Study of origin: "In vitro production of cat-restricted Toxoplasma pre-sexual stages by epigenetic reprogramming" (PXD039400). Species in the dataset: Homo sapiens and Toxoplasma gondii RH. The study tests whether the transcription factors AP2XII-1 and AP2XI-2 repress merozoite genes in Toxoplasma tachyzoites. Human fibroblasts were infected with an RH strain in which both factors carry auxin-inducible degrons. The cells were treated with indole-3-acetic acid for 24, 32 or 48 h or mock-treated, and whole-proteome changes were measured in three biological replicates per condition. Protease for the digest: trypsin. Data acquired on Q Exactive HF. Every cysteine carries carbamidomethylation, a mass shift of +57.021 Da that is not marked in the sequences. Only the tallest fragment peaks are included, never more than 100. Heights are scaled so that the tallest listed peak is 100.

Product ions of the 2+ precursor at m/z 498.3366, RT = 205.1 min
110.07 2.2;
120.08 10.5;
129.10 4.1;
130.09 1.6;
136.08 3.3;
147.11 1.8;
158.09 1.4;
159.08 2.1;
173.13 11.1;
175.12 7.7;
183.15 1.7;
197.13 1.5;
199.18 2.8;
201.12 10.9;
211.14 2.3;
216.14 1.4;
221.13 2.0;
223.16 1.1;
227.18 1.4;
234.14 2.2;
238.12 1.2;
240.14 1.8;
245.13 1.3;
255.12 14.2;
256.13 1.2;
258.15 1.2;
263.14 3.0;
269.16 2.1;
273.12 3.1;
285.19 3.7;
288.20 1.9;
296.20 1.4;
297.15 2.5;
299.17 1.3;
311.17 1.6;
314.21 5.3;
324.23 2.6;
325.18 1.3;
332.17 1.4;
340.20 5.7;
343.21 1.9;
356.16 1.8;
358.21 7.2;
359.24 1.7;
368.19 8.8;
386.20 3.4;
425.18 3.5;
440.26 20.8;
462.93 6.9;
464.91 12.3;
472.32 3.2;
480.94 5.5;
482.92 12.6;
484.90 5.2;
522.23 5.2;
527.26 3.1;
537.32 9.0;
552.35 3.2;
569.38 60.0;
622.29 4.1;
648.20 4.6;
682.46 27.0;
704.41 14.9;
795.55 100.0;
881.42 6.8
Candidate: TVLLPLLAR (very strong)
Molecular formula: C47H86N12O11 | Precursor mass error: +4.8 ppm | Protein match: Proteasome activator Blm10 mid region domain-containing protein (BN1205_102980, B9QJE8) | Protein's organism: Toxoplasma gondii | Neutral mass: 994.659 Da | Residues the ladder does not order: T1-V2, L7-A8
Labelled peaks:
158.09 y1-17
173.13 a2
175.12 y1
183.15 internal LP-28
199.18 internal LL-28
201.12 b2
211.14 internal LP
227.18 internal LL
285.19 y5^2
296.20 b3-18
314.21 b3
324.23 internal LLP
359.24 y3
472.32 y4
552.35 y5-17
569.38 y5
682.46 y6
795.55 y7